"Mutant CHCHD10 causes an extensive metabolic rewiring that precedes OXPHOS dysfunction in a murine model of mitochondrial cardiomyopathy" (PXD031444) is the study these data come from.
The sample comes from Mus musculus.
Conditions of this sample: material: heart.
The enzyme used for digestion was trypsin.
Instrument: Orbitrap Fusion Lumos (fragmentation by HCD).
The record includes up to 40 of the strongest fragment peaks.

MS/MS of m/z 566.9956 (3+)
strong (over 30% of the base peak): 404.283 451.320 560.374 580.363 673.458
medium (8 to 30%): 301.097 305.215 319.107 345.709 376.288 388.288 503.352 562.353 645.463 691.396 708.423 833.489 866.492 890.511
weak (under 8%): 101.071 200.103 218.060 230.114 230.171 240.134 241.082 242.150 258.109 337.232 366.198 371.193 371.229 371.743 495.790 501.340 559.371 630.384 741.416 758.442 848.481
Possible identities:
* [+304.2071]-VVGIC[+57.0215]GTQEK[+304.2071], probability 99%
Molecular formula: C61[13C]14H129N15[15N]4O22S
Monoisotopic mass: 1697.9631 Da
Source protein: Prostaglandin reductase 2 (Ptgr2, Q8VDQ1)
Protein positions: 183-192
Observed mass: 1697.965 Da
Residues the ladder does not order: none
Fragment assignments: 101.071 is Imm-Q, 218.060 is internal C[+57.0215]G, 230.114 is internal TQ, 258.109 is internal QE, 301.097 is internal C[+57.0215]GT-18, 305.215 is intact tag, 319.107 is internal C[+57.0215]GT, 345.709 is y3-18^2, 376.288 is a1, 404.283 is b1, 451.320 is y1, 503.352 is b2, 560.374 is b3, 562.353 is y2-18, 580.363 is y2, 645.463 is a4, 673.458 is b4, 691.396 is y3-17, 708.423 is y3, 833.489 is b5, 848.481 is y5-18, 866.492 is y5, 890.511 is b6